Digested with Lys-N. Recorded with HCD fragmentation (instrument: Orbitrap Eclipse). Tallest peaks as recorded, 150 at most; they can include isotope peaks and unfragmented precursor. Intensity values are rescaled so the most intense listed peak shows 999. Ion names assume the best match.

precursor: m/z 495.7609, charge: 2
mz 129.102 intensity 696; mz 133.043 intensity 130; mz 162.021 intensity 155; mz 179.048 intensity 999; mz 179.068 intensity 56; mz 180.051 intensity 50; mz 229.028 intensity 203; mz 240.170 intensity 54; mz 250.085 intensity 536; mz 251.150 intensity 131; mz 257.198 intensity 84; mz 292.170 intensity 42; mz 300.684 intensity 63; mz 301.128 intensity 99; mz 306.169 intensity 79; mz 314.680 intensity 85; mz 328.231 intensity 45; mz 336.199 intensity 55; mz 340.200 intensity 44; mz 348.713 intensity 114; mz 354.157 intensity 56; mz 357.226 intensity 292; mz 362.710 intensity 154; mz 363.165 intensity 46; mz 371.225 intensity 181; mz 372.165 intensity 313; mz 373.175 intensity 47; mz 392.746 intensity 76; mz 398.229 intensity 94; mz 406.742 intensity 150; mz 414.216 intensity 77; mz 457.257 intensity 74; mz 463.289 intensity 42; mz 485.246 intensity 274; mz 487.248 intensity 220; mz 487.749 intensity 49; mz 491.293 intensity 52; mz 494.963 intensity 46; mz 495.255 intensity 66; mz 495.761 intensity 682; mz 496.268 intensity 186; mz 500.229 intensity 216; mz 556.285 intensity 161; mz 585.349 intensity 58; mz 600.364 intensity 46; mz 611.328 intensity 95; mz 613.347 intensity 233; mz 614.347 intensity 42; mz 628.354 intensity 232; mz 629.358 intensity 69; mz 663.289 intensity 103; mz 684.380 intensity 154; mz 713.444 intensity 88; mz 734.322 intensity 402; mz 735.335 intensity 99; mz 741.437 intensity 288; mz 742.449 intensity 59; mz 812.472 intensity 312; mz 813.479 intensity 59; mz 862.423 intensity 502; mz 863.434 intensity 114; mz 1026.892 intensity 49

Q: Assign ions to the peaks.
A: y1 +C[+57.0215] 179.05; y2 +A 250.09; y3 +L 363.17; y4 +H 500.23; y5 +Y 663.29; y6 +A 734.32; y7 +K 862.42; b2 +KK 257.20; b3 +A 328.23; b4 +Y 491.29; b5 +H 628.35; b5++ 314.68; b6 +L 741.44; b6++ 371.23; b7 +A 812.47; b7++ 406.74; b2-NH3 240.17; b5-NH3 611.33; b5-NH3++ 306.17; b6-NH3++ 362.71; b7-NH3++ 398.23; a6 713.44; precursor-NH3++ 487.25; precursor++ 495.76; int HL 251.15; int YH 301.13; int AYH 372.17; int AYHL 485.25; imm C(cam) 133.04; y1 13C 180.05; precursor-NH3++ 13C 487.75; b5 13C 629.36; b7 13C 813.48

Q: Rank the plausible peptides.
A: KKAYHLAC[+57.0215]
How sure: confident, 99%

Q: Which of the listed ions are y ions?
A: y1, y2, y3, y4, y5, y6 and y7.